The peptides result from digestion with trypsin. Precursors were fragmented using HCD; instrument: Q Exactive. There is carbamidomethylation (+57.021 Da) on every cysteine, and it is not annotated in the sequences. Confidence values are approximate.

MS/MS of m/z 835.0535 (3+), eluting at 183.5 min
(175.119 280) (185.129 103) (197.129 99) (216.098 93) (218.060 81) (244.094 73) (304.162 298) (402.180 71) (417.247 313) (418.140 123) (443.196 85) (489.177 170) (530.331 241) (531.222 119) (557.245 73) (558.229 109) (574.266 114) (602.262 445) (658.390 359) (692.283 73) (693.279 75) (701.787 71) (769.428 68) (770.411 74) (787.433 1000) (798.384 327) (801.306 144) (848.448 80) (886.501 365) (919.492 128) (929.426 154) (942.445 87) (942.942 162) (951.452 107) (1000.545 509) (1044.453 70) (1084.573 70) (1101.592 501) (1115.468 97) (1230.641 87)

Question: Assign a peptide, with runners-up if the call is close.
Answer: LAGCEAPVMDDNETNVEQLLER - very strong, 99%

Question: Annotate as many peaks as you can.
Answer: 175.119: y1 +R; 304.162: y2 +E; 417.247: y3 +L; 530.331: y4 +L; 658.390: y5 +Q; 787.433: y6 +E; 886.501: y7 +V; 1000.545: y8 +N; 1101.592: y9 +T; 1230.641: y10 +E; 951.452: y16(2+); 185.129: b2 +LA; 402.180: b4 +GC; 531.222: b5 +E; 602.262: b6 +A; 798.384: b8 +PV; 929.426: b9 +M; 1044.453: b10 +D; 769.428: y6-H2O; 770.411: y6-NH3; 1084.573: y9-NH3; 942.445: y16-H2O(2+); 942.942: y16-NH3(2+); 574.266: a6; 197.129: internal PV; 216.098: internal TN; 218.060: internal GC; 244.094: internal NE; 418.140: internal AGCE; 443.196: internal PVMD; 558.229: internal PVMDD

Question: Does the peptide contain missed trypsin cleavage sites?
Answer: Zero.